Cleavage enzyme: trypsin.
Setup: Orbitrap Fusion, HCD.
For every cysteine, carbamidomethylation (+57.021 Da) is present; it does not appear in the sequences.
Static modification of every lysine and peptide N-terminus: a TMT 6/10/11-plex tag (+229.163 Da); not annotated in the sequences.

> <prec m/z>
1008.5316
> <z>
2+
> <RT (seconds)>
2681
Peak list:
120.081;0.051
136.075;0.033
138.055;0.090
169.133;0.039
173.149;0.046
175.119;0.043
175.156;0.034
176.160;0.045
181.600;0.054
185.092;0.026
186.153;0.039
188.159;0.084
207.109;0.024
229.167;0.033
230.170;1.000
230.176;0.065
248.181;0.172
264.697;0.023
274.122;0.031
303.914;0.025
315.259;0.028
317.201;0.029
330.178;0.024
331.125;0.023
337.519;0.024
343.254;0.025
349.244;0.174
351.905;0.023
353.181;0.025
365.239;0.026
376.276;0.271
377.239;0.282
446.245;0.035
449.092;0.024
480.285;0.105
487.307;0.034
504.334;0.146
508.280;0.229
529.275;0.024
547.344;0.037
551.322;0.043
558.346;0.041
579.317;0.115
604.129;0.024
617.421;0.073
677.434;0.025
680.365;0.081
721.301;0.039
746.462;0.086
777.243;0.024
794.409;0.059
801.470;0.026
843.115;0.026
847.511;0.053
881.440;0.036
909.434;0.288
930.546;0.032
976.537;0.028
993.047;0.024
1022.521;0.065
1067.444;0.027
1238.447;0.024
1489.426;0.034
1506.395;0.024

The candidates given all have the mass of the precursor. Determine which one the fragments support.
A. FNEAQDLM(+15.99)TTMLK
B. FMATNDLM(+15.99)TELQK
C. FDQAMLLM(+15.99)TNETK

Option B: FMATNDLM(+15.99)TELQK.

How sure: very high, 99%
Labelled peaks: {"imm(F)": 120.081, "intact tag": 230.170, "internal-TND": 331.125, "a1": 349.244, "y1": 376.276, "b1": 377.239, "a2": 480.285, "y2-NH3": 487.307, "y2": 504.334, "b2": 508.280, "a3": 551.322, "b3": 579.317, "y3": 617.421, "b4": 680.365, "y4": 746.462, "b5": 794.409, "y5": 847.511, "a6": 881.440, "b6": 909.434, "y6-CH4SO": 930.546, "y6-H2O": 976.537, "b7": 1022.521}